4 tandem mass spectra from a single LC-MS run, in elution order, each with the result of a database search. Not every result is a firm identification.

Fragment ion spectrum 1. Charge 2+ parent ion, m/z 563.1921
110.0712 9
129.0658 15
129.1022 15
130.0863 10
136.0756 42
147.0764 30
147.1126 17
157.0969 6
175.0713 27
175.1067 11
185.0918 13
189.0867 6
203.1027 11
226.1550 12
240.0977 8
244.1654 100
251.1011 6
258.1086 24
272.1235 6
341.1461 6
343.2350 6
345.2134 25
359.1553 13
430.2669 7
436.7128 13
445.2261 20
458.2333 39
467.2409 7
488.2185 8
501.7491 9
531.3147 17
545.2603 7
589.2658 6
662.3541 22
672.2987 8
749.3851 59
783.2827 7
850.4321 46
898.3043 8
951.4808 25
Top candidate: YDDM(ox)AAC(mmts)M(ox)K
Reliability: 60%
Alternative assignments: something unlisted (confidence 40%)
Measured neutral mass: 1124.370 Da
Ion assignments: 129.10 -> y1-H2O, 130.09 -> y1-NH3, 136.08 -> immonium Y, 147.11 -> y1, 251.10 -> a2, 783.28 -> y7-CH4SO, 898.30 -> y8-CH4SO

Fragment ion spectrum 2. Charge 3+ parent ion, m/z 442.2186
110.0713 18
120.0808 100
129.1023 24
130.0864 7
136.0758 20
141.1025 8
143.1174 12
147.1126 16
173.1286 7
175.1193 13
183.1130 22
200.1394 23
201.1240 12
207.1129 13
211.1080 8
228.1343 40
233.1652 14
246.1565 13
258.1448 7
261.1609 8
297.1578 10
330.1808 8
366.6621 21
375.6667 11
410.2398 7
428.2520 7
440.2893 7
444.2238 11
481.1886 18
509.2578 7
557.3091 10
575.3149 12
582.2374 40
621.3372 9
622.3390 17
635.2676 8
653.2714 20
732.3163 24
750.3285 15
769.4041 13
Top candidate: LNISFPATGC(mmts)QK
Reliability: 99%
Modified residues: methylthio (MMTS) blocking on C10 | Mass error: +1.8 ppm | Share of listed intensity explained: 69% | Bonds covered: 7 of 11 | Measured neutral mass: 1323.634 Da
Ion assignments: 120.08 -> immonium F, 129.10 -> y1-H2O, 130.09 -> y1-NH3, 147.11 -> y1, 173.13 -> int IS-CO, 183.11 -> int IS-H2O, 200.14 -> a2, 201.12 -> int IS, 211.11 -> b2-NH3, 228.13 -> b2, 258.14 -> y2-NH3, 366.66 -> y7-H2O^2+, 375.67 -> y7^2+, 410.24 -> b4-H2O, 428.25 -> b4, 481.19 -> y4, 557.31 -> b5-H2O, 575.31 -> b5, 582.24 -> y5, 635.27 -> y6-H2O, 653.27 -> y6, 732.32 -> y7-H2O, 750.33 -> y7

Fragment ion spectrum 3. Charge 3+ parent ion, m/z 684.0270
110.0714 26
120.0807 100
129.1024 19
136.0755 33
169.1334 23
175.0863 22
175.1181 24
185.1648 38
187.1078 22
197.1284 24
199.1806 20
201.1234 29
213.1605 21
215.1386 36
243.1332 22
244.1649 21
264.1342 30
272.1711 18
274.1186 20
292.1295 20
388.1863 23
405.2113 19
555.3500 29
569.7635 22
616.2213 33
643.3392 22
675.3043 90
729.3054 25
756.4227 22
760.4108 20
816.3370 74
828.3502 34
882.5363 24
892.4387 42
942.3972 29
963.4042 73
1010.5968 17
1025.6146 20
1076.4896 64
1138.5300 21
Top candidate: VLSLETSVSELSSQLNESK
Reliability: 60%
Alternative assignments: something unlisted (confidence 40%)
Measured neutral mass: 2049.059 Da
Ion assignments: 129.10 -> y1-H2O, 185.16 -> a2, 213.16 -> b2, 892.44 -> y8
Likely interfering peptide: QYLFSLYEC(mmts)R (2+, m/z 684.32): 175.12 -> y1, 292.13 -> b2, 405.21 -> b3, 616.22 -> y4, 729.31 -> y5, 816.34 -> y6, 963.40 -> y7, 1076.49 -> y8

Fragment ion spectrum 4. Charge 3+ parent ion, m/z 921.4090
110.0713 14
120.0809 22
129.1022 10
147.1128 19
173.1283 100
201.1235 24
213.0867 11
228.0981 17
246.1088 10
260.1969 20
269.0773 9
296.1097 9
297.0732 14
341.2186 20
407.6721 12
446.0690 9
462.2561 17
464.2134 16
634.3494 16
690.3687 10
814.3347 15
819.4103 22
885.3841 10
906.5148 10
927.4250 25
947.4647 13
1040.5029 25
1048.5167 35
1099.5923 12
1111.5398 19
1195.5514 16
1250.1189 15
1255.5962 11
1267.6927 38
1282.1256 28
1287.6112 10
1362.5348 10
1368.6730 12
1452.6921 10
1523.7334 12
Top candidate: SSAAQAIHPGYGFLSENM(ox)EFAELC(mmts)K
Reliability: 90%
Modified residues: oxidation on M18 and methylthio (MMTS) blocking on C24 | Mass error: -4.9 ppm | Share of listed intensity explained: 18% | Bonds covered: 6 of 24 | Measured neutral mass: 2761.205 Da
Ion assignments: 110.07 -> immonium H, 120.08 -> immonium F, 129.10 -> y1-H2O, 147.11 -> y1, 228.10 -> b3-H2O, 246.11 -> b3, 296.11 -> y2, 885.38 -> y7, 1287.61 -> b13, 1362.53 -> y11

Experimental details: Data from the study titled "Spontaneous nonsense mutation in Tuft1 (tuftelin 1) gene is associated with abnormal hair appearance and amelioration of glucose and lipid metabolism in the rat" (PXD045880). Sample organism: Rattus norvegicus. Digestion enzyme: trypsin. Spectra were recorded on Orbitrap Exploris 480 using HCD fragmentation.